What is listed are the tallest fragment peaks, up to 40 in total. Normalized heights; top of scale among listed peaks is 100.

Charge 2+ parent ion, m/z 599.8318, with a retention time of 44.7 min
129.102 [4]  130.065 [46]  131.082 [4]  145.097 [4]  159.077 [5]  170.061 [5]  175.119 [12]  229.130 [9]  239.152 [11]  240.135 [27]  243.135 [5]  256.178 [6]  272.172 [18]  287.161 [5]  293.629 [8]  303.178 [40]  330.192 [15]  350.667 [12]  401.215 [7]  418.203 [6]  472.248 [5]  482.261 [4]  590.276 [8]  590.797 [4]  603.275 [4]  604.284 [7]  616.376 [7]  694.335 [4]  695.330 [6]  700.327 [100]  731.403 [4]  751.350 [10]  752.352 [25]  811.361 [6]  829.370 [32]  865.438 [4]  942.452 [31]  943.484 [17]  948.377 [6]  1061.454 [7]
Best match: VRPDDLSVAAR [strong]
Modifications: none; Formula: C50H87N17O17; Theoretical neutral mass: 1197.6466 Da; Error: +2.1 ppm; From protein: Uncharacterized protein (Rv2474c, I6X4D6); Organism: Mycobacterium tuberculosis; Precursor neutral mass: 1197.649 Da
Interpreted peaks: y1 = 175.119, y6 = 616.376, y7 = 731.403, y9 = 943.484, y9^2 = 472.248, b2 = 256.178, y2-NH3 = 229.130, b2-NH3 = 239.152, b8-NH3 = 865.438
Probably co-isolated: GTVLEPSDEPR/2 at m/z 600.30, with b2 = 159.077, y2 = 272.172, y3 = 401.215, y5 = 603.275, y6 = 700.327, y7 = 829.370, y8 = 942.452

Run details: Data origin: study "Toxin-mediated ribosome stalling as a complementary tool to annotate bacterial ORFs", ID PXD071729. Sample: Mycobacterium tuberculosis H37Rv. Proteins were proteolysed with trypsin. MS instrument: Orbitrap Eclipse.